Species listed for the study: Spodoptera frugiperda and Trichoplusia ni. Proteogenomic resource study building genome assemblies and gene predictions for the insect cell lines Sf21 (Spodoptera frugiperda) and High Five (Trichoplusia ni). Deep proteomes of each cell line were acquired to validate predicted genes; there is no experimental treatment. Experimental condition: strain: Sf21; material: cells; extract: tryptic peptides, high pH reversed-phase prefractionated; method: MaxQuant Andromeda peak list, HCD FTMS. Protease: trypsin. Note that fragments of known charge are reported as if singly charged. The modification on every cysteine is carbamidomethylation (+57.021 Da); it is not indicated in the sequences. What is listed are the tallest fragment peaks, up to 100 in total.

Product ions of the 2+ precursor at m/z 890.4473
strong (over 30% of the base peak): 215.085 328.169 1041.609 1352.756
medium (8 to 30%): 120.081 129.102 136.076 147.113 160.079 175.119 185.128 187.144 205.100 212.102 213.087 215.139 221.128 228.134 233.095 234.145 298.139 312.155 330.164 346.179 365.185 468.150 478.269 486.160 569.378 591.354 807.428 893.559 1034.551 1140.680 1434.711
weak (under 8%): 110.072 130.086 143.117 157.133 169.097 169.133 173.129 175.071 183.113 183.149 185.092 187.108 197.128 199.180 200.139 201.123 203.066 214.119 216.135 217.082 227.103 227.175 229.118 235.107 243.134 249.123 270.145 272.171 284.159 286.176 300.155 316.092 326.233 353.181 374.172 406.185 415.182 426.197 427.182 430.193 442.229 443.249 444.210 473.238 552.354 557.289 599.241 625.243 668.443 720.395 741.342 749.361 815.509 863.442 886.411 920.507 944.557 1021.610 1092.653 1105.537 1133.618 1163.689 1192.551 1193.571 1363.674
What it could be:
- MTLADDVNLSELIMSK 99%
Monoisotopic mass: 1778.8794 Da | Intensity explained: 34% | Cleavages seen: 13 of 15 | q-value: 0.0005 | Observed mass: 1778.880 Da | Order not fixed by the main ion series: M1-T2
Explained peaks: {"129.10": "y(1)-H2O", "130.09": "y(1)-NH3", "147.11": "y(1)", "205.10": "a(2)", "215.09": "b(2)-H2O", "216.14": "y(2)-H2O", "233.10": "b(2)", "234.15": "y(2)", "286.18": "internal TLA", "300.16": "internal LAD", "312.16": "internal LSE-H2O", "328.17": "b(3)-H2O", "330.16": "internal LSE", "346.18": "b(3)", "365.19": "y(3)", "415.18": "internal LADD", "442.23": "internal DVNL", "443.25": "internal LSEL", "444.21": "internal NLSE", "478.27": "y(4)", "591.35": "y(5)", "720.40": "y(6)", "807.43": "y(7)", "920.51": "y(8)", "1034.55": "y(9)", "1133.62": "y(10)", "1363.67": "y(12)", "1434.71": "y(13)"}